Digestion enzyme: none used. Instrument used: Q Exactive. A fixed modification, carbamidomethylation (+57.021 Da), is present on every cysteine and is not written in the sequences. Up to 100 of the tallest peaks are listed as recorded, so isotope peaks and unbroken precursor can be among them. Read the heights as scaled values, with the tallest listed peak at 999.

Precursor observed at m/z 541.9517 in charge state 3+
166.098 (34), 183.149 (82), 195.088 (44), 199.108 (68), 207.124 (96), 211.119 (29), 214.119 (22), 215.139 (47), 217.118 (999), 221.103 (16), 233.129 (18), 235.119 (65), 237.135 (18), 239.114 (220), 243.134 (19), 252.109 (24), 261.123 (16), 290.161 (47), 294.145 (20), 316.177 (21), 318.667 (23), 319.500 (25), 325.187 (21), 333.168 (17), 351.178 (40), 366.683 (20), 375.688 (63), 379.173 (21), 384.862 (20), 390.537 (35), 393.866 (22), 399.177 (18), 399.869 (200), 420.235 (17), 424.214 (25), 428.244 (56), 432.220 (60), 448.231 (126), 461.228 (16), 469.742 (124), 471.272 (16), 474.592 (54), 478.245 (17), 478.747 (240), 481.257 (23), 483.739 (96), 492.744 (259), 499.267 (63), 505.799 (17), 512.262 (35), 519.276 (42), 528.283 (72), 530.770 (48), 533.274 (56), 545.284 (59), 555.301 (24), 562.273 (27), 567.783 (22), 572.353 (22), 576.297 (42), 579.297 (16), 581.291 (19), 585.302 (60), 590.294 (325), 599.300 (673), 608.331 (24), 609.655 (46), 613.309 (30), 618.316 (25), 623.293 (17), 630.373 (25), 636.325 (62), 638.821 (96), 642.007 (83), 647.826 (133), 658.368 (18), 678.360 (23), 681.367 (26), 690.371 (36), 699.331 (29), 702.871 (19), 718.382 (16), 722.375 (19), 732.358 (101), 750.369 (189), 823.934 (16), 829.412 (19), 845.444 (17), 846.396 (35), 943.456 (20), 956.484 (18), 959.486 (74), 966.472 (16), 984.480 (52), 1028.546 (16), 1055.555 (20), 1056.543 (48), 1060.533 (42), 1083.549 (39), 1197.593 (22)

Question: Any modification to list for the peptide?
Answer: Negative.

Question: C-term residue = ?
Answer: Threonine, T.

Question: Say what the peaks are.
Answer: 217.118 is y2, 239.114 is b2, 499.267 is b4, 636.325 is b5, 318.667 is b5^2, 750.369 is b6, 375.688 is b6^2, 424.214 is b7^2, 984.480 is b8, 492.744 is b8^2, 1083.549 is b9, 1197.593 is b10, 599.300 is b10^2, 647.826 is b11^2, 199.108 is y2-H2O, 221.103 is b2-H2O, 481.257 is b4-H2O, 618.316 is b5-H2O, 732.358 is b6-H2O, 366.683 is b6-H2O^2, 829.412 is b7-H2O, 966.472 is b8-H2O, 483.739 is b8-H2O^2, 533.274 is b9-H2O^2, 590.294 is b10-H2O^2, 638.821 is b11-H2O^2, 211.119 is a2, 471.272 is a4, 608.331 is a5, 722.375 is a6, 956.484 is a8, 1055.555 is a9, 207.124 is internal PH-CO, 214.119 is internal VN, 215.139 is internal TL, 235.119 is internal PH, 237.135 is internal HV, 252.109 is internal HN, 325.187 is internal NPL, 351.178 is internal HVN, 399.177 is internal FHN, 448.231 is internal NPHV, 512.262 is internal LFHN, 545.284 is internal PHVNP, 658.368 is internal PHVNPL

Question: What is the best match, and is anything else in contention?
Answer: HTLFHNPHVNPLPT [0.99]